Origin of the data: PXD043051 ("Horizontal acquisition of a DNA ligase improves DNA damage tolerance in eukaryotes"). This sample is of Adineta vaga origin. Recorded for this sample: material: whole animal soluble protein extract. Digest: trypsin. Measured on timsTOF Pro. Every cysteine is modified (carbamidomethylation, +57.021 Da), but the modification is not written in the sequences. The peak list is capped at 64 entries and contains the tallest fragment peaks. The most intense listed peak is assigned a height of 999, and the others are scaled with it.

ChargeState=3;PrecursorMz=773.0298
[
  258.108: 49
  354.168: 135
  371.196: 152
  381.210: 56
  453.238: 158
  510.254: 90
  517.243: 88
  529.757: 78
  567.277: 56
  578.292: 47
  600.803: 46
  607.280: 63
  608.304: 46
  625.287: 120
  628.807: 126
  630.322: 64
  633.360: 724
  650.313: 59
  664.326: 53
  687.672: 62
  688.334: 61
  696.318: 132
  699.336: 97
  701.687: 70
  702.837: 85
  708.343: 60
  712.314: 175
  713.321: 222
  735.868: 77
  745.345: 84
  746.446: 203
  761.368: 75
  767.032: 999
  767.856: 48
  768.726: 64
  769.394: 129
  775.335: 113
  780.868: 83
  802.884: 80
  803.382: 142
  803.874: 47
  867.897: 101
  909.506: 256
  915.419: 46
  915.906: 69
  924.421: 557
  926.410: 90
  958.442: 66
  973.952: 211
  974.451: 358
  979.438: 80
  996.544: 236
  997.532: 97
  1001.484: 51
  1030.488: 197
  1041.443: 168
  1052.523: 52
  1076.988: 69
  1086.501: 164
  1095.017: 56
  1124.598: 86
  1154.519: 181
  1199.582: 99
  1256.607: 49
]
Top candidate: QEILNEAEHVLDDVSDEFSK
Match probability: 0.99
Lower-ranked matches: n/a
Mods: none
Monoisotopic mass: 2316.0758 Da
Precursor error: -3.5 ppm
Matched intensity: 42%
Bond coverage: 10 of 19
Precursor neutral mass: 2316.068 Da
Peak annotations: b2 258.108 | b3-NH3 354.168 | b3 371.196 | y3 381.210 | y4 510.254 | y5-H2O 607.280 | y5 625.287 | b11-NH3²⁺ 630.322 | y6 712.314 | b13-NH3²⁺ 745.345 | prec-H2O³⁺ 767.032 | b14²⁺ 803.382 | y8 926.410 | y17²⁺ 973.952 | y17²⁺ M+1 974.451 | y18²⁺ 1030.488 | y9 1041.443 | b19-H2O²⁺ 1076.988 | y19-NH3²⁺ 1086.501 | y19²⁺ 1095.017 | y10 1154.519